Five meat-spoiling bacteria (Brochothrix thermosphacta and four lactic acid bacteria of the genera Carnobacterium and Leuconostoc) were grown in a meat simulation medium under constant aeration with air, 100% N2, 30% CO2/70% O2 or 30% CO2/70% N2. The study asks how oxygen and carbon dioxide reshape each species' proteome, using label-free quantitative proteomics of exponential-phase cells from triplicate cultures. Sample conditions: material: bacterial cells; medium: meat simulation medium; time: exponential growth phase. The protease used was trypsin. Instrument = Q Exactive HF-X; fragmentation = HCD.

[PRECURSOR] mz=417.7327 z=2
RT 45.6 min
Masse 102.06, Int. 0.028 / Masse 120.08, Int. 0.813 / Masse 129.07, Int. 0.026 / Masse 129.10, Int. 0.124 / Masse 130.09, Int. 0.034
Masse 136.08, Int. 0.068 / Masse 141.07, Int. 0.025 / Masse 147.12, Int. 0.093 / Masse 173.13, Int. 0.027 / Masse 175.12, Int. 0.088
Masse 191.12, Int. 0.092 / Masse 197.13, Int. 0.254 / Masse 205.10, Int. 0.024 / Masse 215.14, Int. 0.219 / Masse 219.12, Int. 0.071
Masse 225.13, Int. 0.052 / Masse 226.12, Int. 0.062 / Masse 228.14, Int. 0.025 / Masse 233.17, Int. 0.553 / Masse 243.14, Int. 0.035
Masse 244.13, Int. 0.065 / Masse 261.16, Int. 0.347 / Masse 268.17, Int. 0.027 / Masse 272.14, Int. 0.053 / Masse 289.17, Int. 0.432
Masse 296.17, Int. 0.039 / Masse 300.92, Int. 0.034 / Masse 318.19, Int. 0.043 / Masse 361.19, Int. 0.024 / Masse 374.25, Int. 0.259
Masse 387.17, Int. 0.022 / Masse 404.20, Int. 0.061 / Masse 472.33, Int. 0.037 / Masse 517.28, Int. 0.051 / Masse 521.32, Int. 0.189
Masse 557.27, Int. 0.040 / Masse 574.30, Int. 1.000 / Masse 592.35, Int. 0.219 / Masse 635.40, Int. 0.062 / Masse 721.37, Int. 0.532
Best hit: IFGLDNR, firm
Monoisotopic mass: 833.4396 Da
Error: +13.5 ppm
Explained intensity: 65%
Bond coverage: 6 of 6
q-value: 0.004
Annotated peaks: imm. F at 120.08; y1 at 175.12; int(FG) at 205.10; a2 at 233.17; b2 at 261.16; y2-NH3 at 272.14; y2 at 289.17; b3 at 318.19; y6(2+) at 361.19; y3-NH3 at 387.17; y3 at 404.20; y4 at 517.28; y5-NH3 at 557.27; y5 at 574.30; y6 at 721.37